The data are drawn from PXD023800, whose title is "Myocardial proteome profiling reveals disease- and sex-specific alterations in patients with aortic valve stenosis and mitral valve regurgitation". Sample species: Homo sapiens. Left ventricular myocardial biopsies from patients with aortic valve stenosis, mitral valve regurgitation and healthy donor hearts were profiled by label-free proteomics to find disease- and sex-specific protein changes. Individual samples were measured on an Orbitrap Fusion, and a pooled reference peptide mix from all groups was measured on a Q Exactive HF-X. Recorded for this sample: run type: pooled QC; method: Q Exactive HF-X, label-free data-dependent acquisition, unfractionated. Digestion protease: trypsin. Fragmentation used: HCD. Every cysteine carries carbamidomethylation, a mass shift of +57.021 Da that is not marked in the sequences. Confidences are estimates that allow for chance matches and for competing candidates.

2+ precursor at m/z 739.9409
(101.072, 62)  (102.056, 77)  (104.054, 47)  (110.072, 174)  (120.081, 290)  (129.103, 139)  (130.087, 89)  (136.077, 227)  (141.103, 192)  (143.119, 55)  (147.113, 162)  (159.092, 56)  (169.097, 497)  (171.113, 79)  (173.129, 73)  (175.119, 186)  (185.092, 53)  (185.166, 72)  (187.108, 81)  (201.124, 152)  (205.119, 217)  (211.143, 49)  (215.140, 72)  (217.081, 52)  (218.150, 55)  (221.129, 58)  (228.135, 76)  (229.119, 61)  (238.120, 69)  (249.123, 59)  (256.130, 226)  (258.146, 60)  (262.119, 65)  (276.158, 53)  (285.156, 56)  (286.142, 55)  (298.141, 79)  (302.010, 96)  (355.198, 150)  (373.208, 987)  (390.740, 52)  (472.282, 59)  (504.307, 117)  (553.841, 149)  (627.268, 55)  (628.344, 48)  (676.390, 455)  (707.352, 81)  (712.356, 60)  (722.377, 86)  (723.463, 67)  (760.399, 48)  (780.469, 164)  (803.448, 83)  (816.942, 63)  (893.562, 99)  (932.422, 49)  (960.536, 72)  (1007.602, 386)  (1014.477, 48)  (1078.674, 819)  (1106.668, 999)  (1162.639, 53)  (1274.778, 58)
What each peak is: 205.119 y2 +SV, 276.158 y3 +A, 373.208 y4 +P, 472.282 y5 +V, 723.463 b7, 780.469 b8 +G, 390.740 b8++, 893.562 b9 +L, 1007.602 b10 +N, 504.307 b10++, 1106.668 b11 +V, 553.841 b11++, 1274.778 b13 +PA, 187.108 y2-H2O, 258.146 y3-H2O, 355.198 y4-H2O, 1078.674 a11, 238.120 internal PAS-H2O, 256.130 internal PAS, 285.156 internal GLN
Potential peptides:
  RPLVASVGLNVPASV [firm, 99%]
Mods: none; Monoisotopic mass: 1477.8617 Da; Explained intensity: 51%; Bonds covered: 7 of 14; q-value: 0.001; Observed mass: 1477.867 Da; Cleavage: one end was not made by the enzyme; Stretches of unproven order: R1-V7, S14-V15